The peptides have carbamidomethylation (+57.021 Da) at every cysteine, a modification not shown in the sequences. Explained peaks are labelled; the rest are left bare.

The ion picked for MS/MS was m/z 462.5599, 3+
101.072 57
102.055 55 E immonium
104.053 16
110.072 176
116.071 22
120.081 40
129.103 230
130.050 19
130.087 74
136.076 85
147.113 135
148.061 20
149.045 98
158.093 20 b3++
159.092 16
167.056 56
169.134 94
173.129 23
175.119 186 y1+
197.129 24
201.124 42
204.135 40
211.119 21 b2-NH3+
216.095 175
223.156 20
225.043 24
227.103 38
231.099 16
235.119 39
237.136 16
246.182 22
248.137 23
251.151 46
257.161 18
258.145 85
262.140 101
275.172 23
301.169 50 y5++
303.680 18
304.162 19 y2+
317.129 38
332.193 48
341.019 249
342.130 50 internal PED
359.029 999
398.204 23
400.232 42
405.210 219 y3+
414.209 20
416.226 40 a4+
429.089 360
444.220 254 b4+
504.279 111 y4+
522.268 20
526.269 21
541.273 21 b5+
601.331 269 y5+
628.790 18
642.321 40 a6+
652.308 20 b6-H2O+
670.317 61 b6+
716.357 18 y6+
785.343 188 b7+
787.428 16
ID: ARSEPEDPVTER
Confidence: confident
Other contenders: -
Elemental formula: C56H92N18O23; Calculated monoisotopic mass: 1384.6583 Da; Mass error: -0.3 ppm; Share of listed intensity explained: 30%; Precursor neutral mass: 1384.658 Da

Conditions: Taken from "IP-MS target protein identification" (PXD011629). Sample conditions: material: SDS-PAGE gel band of immunoprecipitate; treatment: immunoprecipitation with monoclonal antibody; extract: antibody pull-down, in-gel digest. The digesting enzyme was trypsin. Fragmentation technique: HCD.